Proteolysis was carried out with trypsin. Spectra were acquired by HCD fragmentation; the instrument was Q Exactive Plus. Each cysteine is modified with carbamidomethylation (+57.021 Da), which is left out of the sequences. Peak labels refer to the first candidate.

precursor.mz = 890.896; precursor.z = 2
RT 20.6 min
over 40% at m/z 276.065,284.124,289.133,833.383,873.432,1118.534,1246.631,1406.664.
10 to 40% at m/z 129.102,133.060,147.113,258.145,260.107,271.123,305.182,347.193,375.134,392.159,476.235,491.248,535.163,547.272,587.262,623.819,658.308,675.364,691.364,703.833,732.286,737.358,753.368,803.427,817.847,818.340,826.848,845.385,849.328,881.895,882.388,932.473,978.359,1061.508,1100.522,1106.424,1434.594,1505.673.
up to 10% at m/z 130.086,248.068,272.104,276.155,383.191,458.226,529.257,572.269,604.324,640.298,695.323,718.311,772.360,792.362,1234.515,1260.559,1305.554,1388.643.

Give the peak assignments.
* 1118.534 = y11
* 276.065 = b2
* 289.133 = int CK
* 833.383 = y15^2+
* 1406.664 = y13
* 1246.631 = y12
* 882.388 = parent-NH3^2+
* 375.134 = b3
* 347.193 = y3
* 547.272 = y5
* 703.833 = y13^2+
* 129.102 = y1-H2O
* 803.427 = y8
* 932.473 = y9
* 849.328 = b7
* 881.895 = parent-H2O^2+
* 753.368 = y14^2+
* 476.235 = y4
* 147.113 = y1
* 675.364 = y6
* 1434.594 = b13
* 1100.522 = y11-H2O
* 1061.508 = y10
* 978.359 = b8
* 535.163 = b4
* 258.145 = y2-H2O
* 1106.424 = b10
* 623.819 = y12^2+
* 817.847 = b15^2+
* 260.107 = int CV
* 130.086 = y1-NH3
* 276.155 = y2
* 1305.554 = b12
* 458.226 = y4-H2O
* 1234.515 = b11
* 529.257 = y5-H2O
* 248.068 = a2
* 1388.643 = y13-H2O
* 695.323 = y13-NH3^2+

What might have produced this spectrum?
1) DCVCKGEEGAKAEAEK (0.99)

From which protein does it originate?
Metallothionein-3 (Mt3, P28184), residues 48 to 63.

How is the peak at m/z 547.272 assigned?
The identity of the m/z 547.272 peak is y5: the last 5 residues (AEAEK), charge 1+.

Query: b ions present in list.
b2, b3, b4, b7, b8, b10, b11, b12, b13 and b15.